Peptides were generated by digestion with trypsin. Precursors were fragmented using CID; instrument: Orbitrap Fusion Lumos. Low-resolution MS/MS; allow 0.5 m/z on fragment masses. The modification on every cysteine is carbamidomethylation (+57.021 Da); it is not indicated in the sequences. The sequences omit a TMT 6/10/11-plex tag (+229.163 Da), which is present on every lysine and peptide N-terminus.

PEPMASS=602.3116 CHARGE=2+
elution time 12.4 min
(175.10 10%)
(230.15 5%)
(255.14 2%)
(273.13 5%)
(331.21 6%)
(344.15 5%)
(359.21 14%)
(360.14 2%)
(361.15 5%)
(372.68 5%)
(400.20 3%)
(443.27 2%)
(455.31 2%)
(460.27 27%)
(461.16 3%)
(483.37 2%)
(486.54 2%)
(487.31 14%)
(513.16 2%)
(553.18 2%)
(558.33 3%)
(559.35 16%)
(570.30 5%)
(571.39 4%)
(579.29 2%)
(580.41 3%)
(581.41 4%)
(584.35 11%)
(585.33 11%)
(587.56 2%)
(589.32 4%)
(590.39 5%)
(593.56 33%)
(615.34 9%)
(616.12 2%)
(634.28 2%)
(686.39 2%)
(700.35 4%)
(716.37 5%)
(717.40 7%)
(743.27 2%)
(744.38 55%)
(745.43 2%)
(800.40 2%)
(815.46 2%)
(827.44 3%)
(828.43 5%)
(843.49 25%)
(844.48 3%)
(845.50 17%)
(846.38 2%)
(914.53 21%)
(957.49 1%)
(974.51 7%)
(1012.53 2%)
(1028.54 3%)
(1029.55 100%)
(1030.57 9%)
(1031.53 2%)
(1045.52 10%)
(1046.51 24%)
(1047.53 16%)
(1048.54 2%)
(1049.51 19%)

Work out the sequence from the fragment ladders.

The neutral mass is 1202.609 Da for the 2+ precursor at m/z 602.3116.

Beginning at water plus a proton (19.018), read the y ions from the C-terminus:
y1 175.10: +156.08 = R
y ion 361.15: +186.05 = a gap consistent with W, or A + D, or E + G, or S + V
y ion 460.27: +99.12 = V
y ion 589.32: +129.05 = E
y ion 717.40: +128.08 = Q
y ion 845.50: +128.10 = Q
Gap between the last y ion and the whole peptide (MH+): 358.12 = E with the terminal +229.16

b-ion ladder, read starting at the N-terminus, from a single proton (1.007):
b1 359.21: +358.20 = E with the terminal +229.16
b2 487.31: +128.10 = Q
b3 615.34: +128.03 = Q
b4 744.38: +129.04 = E
b5 843.49: +99.11 = V
b6 914.53: +71.04 = A
b7 1029.55: +115.02 = D
Subtracting water and the last b ion from MH+: 156.06 = R

For the matched peptide, EQQEVADR, the calculated mass is 1202.609 Da.

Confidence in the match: 0.99
Annotated peaks: 175.10 y_1; 273.13 y_2-NH3; 331.21 a_1; 344.15 y_3-NH3; 359.21 b_1; 360.14 b_1 13C; 361.15 y_3; 460.27 y_4; 461.16 y_4 13C; 487.31 b_2; 589.32 y_5; 593.56 prec-H2O++; 615.34 b_3; 700.35 y_6-NH3; 716.37 a_4; 717.40 y_6; 744.38 b_4; 745.43 b_4 13C; 815.46 a_5; 827.44 y_7-H2O; 828.43 y_7-NH3; 843.49 b_5; 844.48 b_5 13C; 845.50 y_7; 846.38 y_7 13C; 914.53 b_6; 1012.53 b_7-NH3; 1029.55 b_7; 1030.57 b_7 13C